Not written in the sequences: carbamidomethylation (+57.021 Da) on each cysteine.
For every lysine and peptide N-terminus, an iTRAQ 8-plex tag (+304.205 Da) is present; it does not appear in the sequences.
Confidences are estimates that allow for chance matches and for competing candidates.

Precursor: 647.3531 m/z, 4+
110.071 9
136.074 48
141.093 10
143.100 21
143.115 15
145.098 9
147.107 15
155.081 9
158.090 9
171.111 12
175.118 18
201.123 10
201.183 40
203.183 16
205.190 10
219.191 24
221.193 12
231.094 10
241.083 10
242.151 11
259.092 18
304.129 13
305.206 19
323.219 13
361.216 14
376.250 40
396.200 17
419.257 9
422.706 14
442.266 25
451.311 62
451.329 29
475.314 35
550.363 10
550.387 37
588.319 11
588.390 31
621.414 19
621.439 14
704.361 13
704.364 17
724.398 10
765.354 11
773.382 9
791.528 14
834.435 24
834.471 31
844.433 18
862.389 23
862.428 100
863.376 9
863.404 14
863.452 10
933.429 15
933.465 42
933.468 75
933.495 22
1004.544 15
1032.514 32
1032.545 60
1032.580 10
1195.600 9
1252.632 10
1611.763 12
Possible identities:
  HFDSAAVYGTEEAIGLAVK: 99%
Modifications: only the fixed ones | Formula: C103[13C]14H184N28[15N]2O35 | Precursor mass error: -4.6 ppm | Share of listed intensity explained: 49% | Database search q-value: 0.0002 | Measured neutral mass: 2585.383 Da | Stretches of unproven order: F2-D3, T10-E12, A13-I14, G15-L16
Assignments:
* 110.071 = imm(H)
* 136.074 = imm(Y)
* 171.111 = AV internal
* 231.094 = TE internal
* 241.083 = EE-H2O internal
* 242.151 = AAV internal
* 259.092 = EE internal
* 396.200 = b4^2+
* 442.266 = b1
* 451.311 = y1
* 550.387 = y2
* 621.414 = y3
* 704.364 = b3
* 773.382 = b4-H2O
* 791.528 = y5
* 834.435 = a5
* 844.433 = b5-H2O
* 862.428 = b5
* 933.468 = b6
* 933.495 = y16-NH3^2+
* 1004.544 = a7
* 1032.545 = b7
* 1195.600 = b8
* 1252.632 = b9
* 1611.763 = b12

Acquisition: The sample was obtained from Arachis hypogaea. The protease here was trypsin. Data were collected on TripleTOF 5600.